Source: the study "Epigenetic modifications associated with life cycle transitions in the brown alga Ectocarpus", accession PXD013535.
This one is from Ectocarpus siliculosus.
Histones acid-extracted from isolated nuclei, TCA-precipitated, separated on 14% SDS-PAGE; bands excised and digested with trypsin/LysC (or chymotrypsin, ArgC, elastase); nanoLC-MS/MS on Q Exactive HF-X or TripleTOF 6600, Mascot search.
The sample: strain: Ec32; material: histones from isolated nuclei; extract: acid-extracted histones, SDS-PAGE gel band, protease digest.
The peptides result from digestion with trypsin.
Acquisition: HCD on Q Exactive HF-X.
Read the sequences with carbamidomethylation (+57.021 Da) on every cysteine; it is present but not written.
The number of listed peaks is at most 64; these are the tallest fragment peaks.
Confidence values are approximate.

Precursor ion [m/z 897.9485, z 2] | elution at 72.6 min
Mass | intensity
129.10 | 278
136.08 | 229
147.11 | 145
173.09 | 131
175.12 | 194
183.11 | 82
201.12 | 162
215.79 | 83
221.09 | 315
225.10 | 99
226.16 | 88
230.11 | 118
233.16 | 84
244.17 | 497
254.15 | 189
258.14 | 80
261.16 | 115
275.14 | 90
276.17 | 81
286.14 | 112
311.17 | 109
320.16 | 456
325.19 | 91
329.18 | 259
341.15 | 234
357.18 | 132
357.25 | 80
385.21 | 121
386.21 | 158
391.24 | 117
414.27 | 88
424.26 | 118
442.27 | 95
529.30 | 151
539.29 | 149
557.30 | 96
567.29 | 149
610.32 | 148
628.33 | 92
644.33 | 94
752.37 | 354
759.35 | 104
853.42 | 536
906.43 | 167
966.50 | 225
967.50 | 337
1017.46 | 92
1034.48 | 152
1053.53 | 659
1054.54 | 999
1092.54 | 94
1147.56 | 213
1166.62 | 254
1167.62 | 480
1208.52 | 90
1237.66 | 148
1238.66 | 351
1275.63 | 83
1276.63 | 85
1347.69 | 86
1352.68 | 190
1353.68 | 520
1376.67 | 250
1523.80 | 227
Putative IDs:
* YGVVTQLQFDDGDIPK - almost certain, 99%
Modifications: none
Formula: C81H123N19O27
Share of listed intensity explained: 31%
Bond coverage: 13 of 15
Source protein: Myosin motor domain-containing protein (Esi_0021_0069, D7FR52)
Residues: 163-178
Species: Ectocarpus siliculosus
Measured neutral mass: 1793.882 Da
Identified fragments:
| m/z | ion |
|---|---|
| 244.17 | y2+ |
| 320.16 | b3+ |
| 221.09 | b2+ |
| 129.10 | y1-H2O+ |
| 329.18 | internal VTQ |
| 1376.67 | y12+ |
| 136.08 | Y immonium |
| 1147.56 | y10+ |
| 906.43 | y8+ |
| 1034.48 | y9+ |
| 529.30 | y5+ |
| 147.11 | y1+ |
| 286.14 | internal GDI |
| 311.17 | internal VTQ-H2O |
| 759.35 | y7+ |
| 644.33 | y6+ |
| 1017.46 | y9-NH3+ |
| 226.16 | y2-H2O+ |
| 1276.63 | y11+ 13C |
| 1275.63 | y11+ |
| 357.25 | y3+ |